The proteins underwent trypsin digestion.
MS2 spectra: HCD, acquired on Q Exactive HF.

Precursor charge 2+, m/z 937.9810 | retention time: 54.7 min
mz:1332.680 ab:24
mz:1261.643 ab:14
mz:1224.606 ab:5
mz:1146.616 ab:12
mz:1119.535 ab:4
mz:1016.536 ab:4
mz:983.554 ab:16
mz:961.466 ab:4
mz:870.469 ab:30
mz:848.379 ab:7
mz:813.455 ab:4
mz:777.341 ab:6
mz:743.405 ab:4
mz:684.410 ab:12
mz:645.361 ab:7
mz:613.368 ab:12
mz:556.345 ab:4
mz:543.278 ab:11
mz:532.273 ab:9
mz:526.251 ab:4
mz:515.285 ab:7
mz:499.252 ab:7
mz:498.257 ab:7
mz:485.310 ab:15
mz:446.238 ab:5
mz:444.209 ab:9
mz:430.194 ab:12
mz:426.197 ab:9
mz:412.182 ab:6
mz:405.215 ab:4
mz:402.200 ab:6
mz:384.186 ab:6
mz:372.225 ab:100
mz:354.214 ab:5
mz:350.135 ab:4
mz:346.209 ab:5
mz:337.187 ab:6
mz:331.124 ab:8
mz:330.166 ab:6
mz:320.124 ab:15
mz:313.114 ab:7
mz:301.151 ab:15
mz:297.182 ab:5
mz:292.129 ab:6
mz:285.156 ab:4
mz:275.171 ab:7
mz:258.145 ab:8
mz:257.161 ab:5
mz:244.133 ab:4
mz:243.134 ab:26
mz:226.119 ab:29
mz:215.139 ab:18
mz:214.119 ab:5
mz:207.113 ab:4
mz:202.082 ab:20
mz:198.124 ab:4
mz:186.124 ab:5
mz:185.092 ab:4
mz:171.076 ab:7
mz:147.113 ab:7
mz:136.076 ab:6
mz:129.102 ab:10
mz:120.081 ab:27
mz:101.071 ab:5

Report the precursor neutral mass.
1873.947 Da, where the mass equals 2 times (m/z − 1.00728).

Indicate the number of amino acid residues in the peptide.
18 residues.

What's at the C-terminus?
K, that is, lysine.

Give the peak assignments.
147.113: y1; 275.171: y2; 372.225: y3; 485.310: y4; 556.345: y5; 613.368: y6; 684.410: y7; 870.469: y9; 983.554: y10; 1146.616: y11; 1261.643: y12; 1332.680: y13; 243.134: b2; 330.166: b3; 444.209: b4; 543.278: b5; 129.102: y1-H2O; 257.161: y2-H2O; 258.145: y2-NH3; 354.214: y3-H2O; 426.197: b4-H2O; 526.251: b5-NH3; 215.139: a2; 515.285: a5; 186.124: internal NV-CO; 198.124: internal PQ-CO; 202.082: internal SN; 214.119: internal NV; 226.119: internal PQ; 285.156: internal NVA; 301.151: internal SNV; 313.114: internal ESN-H2O; 331.124: internal ESN; 350.135: internal AN(deam)Y; 430.194: internal ESNV; 101.071: Q immonium; 136.076: Y immonium

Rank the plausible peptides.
{"IESNVAN(deam)YLGEAGALPQK": "99%"}